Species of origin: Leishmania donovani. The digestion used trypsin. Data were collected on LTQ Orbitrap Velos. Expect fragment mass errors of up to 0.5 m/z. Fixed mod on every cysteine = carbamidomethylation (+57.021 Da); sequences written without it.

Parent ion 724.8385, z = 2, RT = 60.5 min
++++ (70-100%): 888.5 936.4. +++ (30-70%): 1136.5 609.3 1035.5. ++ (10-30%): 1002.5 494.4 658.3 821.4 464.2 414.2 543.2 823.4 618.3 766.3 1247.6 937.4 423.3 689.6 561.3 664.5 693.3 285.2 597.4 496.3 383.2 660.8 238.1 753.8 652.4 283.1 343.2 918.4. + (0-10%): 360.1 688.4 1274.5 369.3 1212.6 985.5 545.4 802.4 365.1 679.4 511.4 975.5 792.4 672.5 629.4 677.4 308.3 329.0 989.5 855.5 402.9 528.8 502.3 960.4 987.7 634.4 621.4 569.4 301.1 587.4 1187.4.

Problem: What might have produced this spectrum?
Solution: GAALTVDYGHCER, very high

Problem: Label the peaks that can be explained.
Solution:
285.2 → a4
414.2 → b5
464.2 → y3
658.3 → y5
660.8 → y11++
821.4 → y6
936.4 → y7
937.4 → y7 iso1
985.5 → b10
1035.5 → y8
1136.5 → y9
1274.5 → b12

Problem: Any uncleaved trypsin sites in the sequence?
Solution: Zero missed sites.

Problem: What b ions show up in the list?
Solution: b5, b10 and b12.